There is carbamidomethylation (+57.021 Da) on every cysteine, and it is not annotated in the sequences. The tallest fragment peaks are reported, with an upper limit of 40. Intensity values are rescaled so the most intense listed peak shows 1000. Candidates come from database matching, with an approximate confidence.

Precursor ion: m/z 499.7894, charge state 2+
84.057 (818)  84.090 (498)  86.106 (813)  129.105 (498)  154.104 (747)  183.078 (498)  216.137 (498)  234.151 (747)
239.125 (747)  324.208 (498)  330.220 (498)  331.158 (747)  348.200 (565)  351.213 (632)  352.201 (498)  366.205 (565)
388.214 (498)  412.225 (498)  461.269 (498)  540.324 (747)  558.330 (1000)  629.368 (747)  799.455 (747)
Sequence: QAGLAPLNSK
Probability: 90%
Formula: C43H75N13O14
Theoretical neutral mass: 997.5556 Da
Error: +8.6 ppm
Intensity explained: 41%
Bond coverage: 4 of 9
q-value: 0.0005
Measured neutral mass: 997.564 Da
Stretches of unproven order: Q1-A2, G3-L4, L7-K10
Peaks accounted for:
ion	m/z
y5	558.330
y3-NH3	331.158
y5-H2O	540.324
y6	629.368
y8	799.455
b2-NH3	183.078
y2-H2O	216.137
b4-H2O	352.201
y4	461.269

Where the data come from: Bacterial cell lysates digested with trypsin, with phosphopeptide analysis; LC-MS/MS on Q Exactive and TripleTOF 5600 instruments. Sample conditions: organism: Helicobacter pylori. The enzyme used for digestion was trypsin.